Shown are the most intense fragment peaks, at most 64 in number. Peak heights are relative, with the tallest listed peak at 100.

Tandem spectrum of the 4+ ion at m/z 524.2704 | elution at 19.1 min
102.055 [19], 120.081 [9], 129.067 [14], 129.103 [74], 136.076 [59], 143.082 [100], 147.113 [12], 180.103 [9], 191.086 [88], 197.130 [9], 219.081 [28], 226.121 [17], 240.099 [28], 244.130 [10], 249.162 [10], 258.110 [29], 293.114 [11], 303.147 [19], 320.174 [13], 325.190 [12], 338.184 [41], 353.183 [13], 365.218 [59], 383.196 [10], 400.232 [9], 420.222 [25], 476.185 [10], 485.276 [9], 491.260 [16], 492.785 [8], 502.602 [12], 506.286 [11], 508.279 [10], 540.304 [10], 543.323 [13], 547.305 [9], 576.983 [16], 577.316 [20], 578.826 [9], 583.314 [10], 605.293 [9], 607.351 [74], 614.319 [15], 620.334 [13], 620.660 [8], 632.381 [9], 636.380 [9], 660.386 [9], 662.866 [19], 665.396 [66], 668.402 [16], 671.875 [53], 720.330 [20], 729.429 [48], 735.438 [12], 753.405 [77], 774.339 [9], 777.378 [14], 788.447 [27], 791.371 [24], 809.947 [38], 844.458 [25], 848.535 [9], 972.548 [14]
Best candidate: SMEQIYEGAIKDPAKQGTK (almost certain, 99%)
Monoisotopic mass: 2093.0463 Da
Bonds covered: 11 of 18
Organism: Acididesulfobacillus acetoxydans
Observed mass: 2093.052 Da
Labelled peaks: 191.086 -> a2, 753.405 -> y14²⁺, 129.103 -> y1-H2O, 607.351 -> y12²⁺, 136.076 -> imm. Y, 365.218 -> y7²⁺, 671.875 -> y13²⁺, 729.429 -> y7, 809.947 -> y15²⁺, 258.110 -> int(EQ), 240.099 -> int(EQ-H2O), 219.081 -> b2, 844.458 -> y8, 102.055 -> imm. E, 662.866 -> y13-H2O²⁺, 129.067 -> int(GA), 972.548 -> y9, 543.323 -> y10²⁺, 147.113 -> y1, 502.602 -> y14³⁺, 293.114 -> int(YE), 476.185 -> b4, 540.304 -> y15³⁺, 244.130 -> int(KD), 632.381 -> y6
Further peaks fit a co-eluting peptide: IKLPDTIADNASSAR (3+), giving 420.222 -> y4, 491.260 -> y5, 668.402 -> b6, 720.330 -> y7, 791.371 -> y8

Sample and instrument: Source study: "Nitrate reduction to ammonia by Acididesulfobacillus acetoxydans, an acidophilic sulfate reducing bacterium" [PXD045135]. The sample comes from Acididesulfobacillus acetoxydans. Experimental condition: strain: DSM 29876; material: cells; medium: anoxic basal medium with glycerol and yeast extract; time: mid-exponential phase; treatment: nitrate as electron acceptor (20 mM nitrate). Proteolysis was carried out with trypsin. Setup: Orbitrap Exploris 480, HCD.